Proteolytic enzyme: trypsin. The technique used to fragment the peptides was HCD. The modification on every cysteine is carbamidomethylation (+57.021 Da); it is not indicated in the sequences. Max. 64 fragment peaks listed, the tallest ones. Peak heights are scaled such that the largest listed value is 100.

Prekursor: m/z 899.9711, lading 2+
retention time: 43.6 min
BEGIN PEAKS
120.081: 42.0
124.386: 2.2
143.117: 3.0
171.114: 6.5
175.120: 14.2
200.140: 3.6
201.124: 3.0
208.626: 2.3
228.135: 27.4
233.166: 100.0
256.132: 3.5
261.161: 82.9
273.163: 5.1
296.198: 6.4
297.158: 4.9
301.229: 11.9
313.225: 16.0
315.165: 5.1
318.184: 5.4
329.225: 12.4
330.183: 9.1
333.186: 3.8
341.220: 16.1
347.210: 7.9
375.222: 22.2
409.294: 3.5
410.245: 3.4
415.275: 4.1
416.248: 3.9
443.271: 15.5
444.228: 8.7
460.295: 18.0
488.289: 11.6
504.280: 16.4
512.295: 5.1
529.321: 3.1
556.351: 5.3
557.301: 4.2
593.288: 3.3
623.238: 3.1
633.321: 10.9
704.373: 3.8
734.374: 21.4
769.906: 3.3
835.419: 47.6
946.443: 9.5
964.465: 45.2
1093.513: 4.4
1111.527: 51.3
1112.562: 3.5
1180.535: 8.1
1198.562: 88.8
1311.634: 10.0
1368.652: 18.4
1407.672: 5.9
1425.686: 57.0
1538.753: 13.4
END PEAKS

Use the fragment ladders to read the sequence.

The neutral mass is 1797.928 Da for the 2+ precursor at m/z 899.9711.

y ladder from the C-terminus, baseline water + proton = 19.018:
y1 175.120: +156.102 = R
y 504.280: +329.160 = an unassigned stretch
y 633.321: +129.041 = E
y 734.374: +101.053 = T
y 835.419: +101.045 = T
y 964.465: +129.046 = E
y 1111.527: +147.062 = F
y 1198.562: +87.035 = S
y 1311.634: +113.072 = L/I
y 1368.652: +57.018 = G
y 1425.686: +57.034 = G
y 1538.753: +113.067 = L/I
The whole peptide (MH+) lies 260.18 above the last y ion, matching an unassigned stretch

b ions read from the N-terminal end; the starting point is a proton (1.007):
b2 261.161: +260.154 = possibly F + L/I (order not shown)
b 488.289: +227.128 = possibly A + R, or L/I + N, or Q + V (order not shown)

Reading, N- to C-terminus: (260.154 Da)LGGLSFETTE(329.160 Da)R (unresolved stretches are given as masses). Mass does not tell L from I, so L stands for either.

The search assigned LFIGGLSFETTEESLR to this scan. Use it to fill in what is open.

260.154 = LF (calculated 260.152)
329.160 = ESL (calculated 329.159)
The whole peptide comes to 1797.915 Da, against 1797.928 measured.

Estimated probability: 0.99
Peak identities:
233.166: a2+
1198.562: y10+
261.161: b2+
1425.686: y13+
1111.527: y9+
835.419: y7+
964.465: y8+
120.081: Imm-F
228.135: internal IGG
734.374: y6+
1368.652: y12+
460.295: a5+
504.280: y4+
341.220: internal IGGL
175.120: y1+
1538.753: y14+
488.289: b5+
633.321: y5+
1311.634: y11+
946.443: y8-H2O+
1180.535: y10-H2O+
171.114: internal IG
1407.672: y13-H2O+
318.184: internal FIG
315.165: internal GGLS
1093.513: y9-H2O+
201.124: internal LS
143.117: internal IG-CO